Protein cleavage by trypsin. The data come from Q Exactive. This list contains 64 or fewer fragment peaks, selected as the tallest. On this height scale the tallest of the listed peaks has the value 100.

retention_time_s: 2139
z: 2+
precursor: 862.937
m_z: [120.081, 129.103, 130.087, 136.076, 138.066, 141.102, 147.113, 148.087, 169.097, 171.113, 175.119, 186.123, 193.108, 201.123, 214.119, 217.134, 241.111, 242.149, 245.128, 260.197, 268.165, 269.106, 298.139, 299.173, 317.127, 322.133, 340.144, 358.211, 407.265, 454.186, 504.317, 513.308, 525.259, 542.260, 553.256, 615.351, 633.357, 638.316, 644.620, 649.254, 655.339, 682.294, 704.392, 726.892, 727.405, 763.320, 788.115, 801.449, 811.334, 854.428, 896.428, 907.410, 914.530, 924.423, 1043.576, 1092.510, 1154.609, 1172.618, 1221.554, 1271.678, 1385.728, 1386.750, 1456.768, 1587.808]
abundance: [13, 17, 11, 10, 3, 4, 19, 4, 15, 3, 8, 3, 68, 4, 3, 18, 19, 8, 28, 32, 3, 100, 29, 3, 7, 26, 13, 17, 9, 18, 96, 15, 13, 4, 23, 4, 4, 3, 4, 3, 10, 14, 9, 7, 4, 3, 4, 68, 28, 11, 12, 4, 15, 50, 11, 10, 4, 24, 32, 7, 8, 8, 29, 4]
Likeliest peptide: HMANVEELPAEPFLK, 99%
Mods: none
Chemical formula: C78H121N19O23S
Theoretical neutral mass: 1723.8603 Da
Matched intensity: 83%
Neutral mass: 1723.859 Da
Peak labels: F immonium (120.08), y1-18 (129.10), y1-17 (130.09), internal PA-28 (141.10), y1 (147.11), internal PA (169.10), internal NV-28 (186.12), internal NV (214.12), internal PF-28 (217.13), a2 (241.11), internal PF (245.13), y2 (260.20), b2 (269.11), internal PAE (298.14), internal MAN (317.13), b3-18 (322.13), b3 (340.14), internal PFL (358.21), y3 (407.27), b4 (454.19), y4 (504.32), a5 (525.26), internal PAEPF (542.26), b5 (553.26), y5-18 (615.35), y5 (633.36), b6 (682.29), y6 (704.39), y7 (801.45), b7 (811.33), prec-17^2 (854.43), a8 (896.43), y8 (914.53), b8 (924.42), y9 (1043.58), b10 (1092.51), y10-18 (1154.61), y10 (1172.62), b11 (1221.55), y11 (1271.68), y12 (1385.73), y13 (1456.77), y14 (1587.81)